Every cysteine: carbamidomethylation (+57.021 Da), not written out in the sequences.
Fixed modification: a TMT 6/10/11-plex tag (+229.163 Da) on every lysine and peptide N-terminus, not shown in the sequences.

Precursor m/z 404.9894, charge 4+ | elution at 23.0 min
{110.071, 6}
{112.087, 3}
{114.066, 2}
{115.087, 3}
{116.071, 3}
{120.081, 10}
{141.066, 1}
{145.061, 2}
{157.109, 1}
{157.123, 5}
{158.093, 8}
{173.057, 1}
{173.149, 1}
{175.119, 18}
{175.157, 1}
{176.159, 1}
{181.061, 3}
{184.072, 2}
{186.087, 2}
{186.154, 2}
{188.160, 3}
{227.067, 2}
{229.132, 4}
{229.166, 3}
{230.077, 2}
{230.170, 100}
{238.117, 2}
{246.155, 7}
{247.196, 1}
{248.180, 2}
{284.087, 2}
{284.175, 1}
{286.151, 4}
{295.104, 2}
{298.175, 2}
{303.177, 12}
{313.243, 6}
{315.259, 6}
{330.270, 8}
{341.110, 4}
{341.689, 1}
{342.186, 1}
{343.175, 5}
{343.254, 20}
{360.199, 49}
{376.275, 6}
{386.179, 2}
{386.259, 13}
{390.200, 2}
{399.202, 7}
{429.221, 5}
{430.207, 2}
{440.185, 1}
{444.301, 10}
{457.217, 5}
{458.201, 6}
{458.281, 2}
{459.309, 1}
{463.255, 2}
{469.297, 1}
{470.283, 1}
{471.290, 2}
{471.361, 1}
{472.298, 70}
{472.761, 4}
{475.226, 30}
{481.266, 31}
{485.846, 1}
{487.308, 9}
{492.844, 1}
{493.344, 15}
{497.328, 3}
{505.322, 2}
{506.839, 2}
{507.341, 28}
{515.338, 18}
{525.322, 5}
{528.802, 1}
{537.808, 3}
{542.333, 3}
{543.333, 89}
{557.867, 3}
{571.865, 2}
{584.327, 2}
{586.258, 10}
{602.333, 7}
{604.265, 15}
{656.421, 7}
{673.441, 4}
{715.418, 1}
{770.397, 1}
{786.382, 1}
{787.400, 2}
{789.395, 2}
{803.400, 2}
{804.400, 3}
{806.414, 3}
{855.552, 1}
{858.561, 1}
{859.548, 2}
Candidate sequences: {"LEALKEN[Deamidated]GGAR": "very high, 99%"}
Chemical formula: C64[13C]8H123N17[15N]2O22
Monoisotopic mass: 1615.9299 Da
Precursor mass error: -0.9 ppm
Intensity explained: 77%
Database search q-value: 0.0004
Protein match: Apolipoprotein A-I (APOA1, P02647)
Position in protein: 202-212
Taxon: Homo sapiens
Order not shown by the fragments: none
Peak labels: 175.12 y1, 246.16 y2, 303.18 y3, 360.20 y4, 475.23 y5, 238.12 y5++, 604.27 y6, 481.27 y7++, 537.81 y8++, 343.25 b1, 472.30 b2, 543.33 b3, 656.42 b4, 507.34 b5++, 571.87 b6++, 157.11 y1-H2O, 158.09 y1-NH3, 229.13 y2-NH3, 286.15 y3-NH3, 342.19 y4-H2O, 343.18 y4-NH3, 458.20 y5-NH3, 586.26 y6-H2O, 528.80 y8-H2O++, 525.32 b3-H2O, 315.26 a1, 444.30 a2, 515.34 a3, 145.06 internal-N[Deamidated]G-CO, 173.06 internal-N[Deamidated]G, 186.09 internal-GGA, 230.08 internal-N[Deamidated]GG, 459.31 internal-KE-CO, 469.30 internal-KE-H2O, 487.31 internal-KE, 584.33 internal-KEN[Deamidated]-H2O, 602.33 internal-KEN[Deamidated], 715.42 internal-LKEN[Deamidated], 112.09 imm. R-NH3, 230.17 cleaved tag

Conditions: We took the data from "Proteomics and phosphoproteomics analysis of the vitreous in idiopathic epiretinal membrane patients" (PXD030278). Origin (species): Homo sapiens. Conditions of this sample: material: vitreous humor. Proteolysis: trypsin. Instrument used: Orbitrap Exploris 480. Fragmentation used: HCD.